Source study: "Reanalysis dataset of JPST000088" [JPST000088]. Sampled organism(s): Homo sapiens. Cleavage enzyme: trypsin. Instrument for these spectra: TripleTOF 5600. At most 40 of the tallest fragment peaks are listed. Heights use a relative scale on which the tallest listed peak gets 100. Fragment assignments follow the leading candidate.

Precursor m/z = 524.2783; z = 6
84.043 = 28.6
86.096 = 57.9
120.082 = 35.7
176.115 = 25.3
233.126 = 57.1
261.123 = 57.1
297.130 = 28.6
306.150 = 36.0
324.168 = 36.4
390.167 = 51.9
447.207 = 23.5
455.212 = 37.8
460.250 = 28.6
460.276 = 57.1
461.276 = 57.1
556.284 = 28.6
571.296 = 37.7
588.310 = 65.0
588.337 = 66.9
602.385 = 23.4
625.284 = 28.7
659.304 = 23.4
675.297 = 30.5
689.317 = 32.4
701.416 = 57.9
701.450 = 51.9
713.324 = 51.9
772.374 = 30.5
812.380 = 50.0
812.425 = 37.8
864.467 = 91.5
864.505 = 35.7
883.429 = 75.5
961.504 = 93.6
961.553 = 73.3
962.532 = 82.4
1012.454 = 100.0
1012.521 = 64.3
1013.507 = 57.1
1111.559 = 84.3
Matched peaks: 86.10 is Imm-L/I, 120.08 is Imm-F, 324.17 is b3, 390.17 is int(PYE), 460.28 is y3, 556.28 is b10²⁺, 571.30 is y4-NH3, 689.32 is int(PYEVAE), 701.42 is y5, 713.32 is b6, 812.38 is b7, 864.47 is y6, 883.43 is b8, 1012.45 is b9, 1111.56 is b10
Leading candidate: SVHPYEVAEVIALPVEQGNFPYLQWVR (good)
Theoretical neutral mass: 3139.6131 Da
Error: +4.1 ppm
Matched intensity: 43%
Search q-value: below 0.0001
Source protein: Protein CutA (CUTA, O60888)
Protein positions: 139-165
Protein's organism: Homo sapiens
Stretches of unproven order: S1-H3, P4-E6, I11-P21, L23-Q24, W25-R27